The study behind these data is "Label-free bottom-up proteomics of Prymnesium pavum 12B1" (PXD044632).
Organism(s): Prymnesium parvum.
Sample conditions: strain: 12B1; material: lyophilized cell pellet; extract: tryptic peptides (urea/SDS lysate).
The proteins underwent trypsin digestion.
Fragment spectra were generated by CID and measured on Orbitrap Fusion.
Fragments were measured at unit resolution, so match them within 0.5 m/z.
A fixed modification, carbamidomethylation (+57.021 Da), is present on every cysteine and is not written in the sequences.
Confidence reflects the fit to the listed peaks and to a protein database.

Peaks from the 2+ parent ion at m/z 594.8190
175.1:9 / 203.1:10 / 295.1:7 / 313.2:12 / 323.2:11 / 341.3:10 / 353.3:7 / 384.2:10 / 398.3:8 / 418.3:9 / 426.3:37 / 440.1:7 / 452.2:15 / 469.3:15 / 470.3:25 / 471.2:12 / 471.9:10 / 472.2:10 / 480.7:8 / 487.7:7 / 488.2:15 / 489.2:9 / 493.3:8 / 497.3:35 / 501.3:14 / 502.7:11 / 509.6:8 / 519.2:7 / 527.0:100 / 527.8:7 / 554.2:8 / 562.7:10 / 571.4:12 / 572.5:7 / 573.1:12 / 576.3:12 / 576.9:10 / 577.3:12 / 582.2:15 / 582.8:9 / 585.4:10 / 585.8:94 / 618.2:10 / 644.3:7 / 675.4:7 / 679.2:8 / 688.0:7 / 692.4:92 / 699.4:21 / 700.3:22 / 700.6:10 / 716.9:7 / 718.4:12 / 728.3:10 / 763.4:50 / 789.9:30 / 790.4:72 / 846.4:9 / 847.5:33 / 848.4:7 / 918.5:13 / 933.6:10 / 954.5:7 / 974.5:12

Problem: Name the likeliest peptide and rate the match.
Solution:
* LAAGLAPADFSR, probability 99%

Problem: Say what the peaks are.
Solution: y1 at 175.1; y6 at 692.4; y7 at 763.4; y9 at 933.6; b4 at 313.2; b5 at 426.3; b6 at 497.3; y6-NH3 at 675.4; b4-H2O at 295.1; b7-H2O at 576.3; a5 at 398.3; p-H2O^2 at 585.8

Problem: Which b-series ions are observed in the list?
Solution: b4, b5 and b6.